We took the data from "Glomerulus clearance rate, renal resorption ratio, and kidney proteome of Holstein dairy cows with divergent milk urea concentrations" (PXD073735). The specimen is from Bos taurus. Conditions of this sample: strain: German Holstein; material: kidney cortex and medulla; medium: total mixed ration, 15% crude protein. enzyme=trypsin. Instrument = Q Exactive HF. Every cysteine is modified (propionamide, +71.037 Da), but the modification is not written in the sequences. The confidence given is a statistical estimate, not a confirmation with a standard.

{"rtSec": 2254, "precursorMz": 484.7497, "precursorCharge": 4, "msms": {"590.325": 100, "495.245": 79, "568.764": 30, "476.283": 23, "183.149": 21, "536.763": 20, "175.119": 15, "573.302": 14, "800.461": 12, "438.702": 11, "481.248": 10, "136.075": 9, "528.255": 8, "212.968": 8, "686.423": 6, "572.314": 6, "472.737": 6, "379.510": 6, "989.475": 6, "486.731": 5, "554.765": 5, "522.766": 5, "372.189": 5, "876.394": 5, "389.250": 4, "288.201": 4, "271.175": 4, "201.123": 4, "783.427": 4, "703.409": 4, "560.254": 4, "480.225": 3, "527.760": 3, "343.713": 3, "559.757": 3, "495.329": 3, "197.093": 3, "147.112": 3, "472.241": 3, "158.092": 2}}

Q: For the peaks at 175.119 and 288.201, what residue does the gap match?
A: Gap: 113.082 | Match: leucine or isoleucine (L/I) | Residue mass: 113.084

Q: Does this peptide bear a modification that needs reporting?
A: Yes, it carries oxidation on M9.

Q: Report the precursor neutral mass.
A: 1934.970 Da, found by subtracting 1.00728 from the m/z and multiplying the difference by 4.

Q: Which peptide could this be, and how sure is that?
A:
1. FKHENYGLM[Oxidation]PLNSTLR 0.99

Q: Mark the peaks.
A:
y(5): 590.33
b(8)++: 495.25
b(9)++: 568.76
y(4): 476.28
y(1): 175.12
y(5)-NH3: 573.30
y(7): 800.46
b(7)++: 438.70
Imm-Y: 136.08
y(5)-H2O: 572.31
b(9)+++: 379.51
b(8): 989.48
b(8)-NH3++: 486.73
b(7): 876.39
y(3): 389.25
y(2): 288.20
y(2)-NH3: 271.18
y(6): 703.41
b(9)-NH3++: 560.25
b(9)-H2O++: 559.76
y(1)-NH3: 158.09

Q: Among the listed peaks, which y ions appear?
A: y1, y2, y3, y4, y5, y6 and y7.

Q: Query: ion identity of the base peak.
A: The peak at m/z 590.325 comes from y(5), that is, the last 5 residues (NSTLR), charge 1+.

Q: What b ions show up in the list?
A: b7, b8 and b9.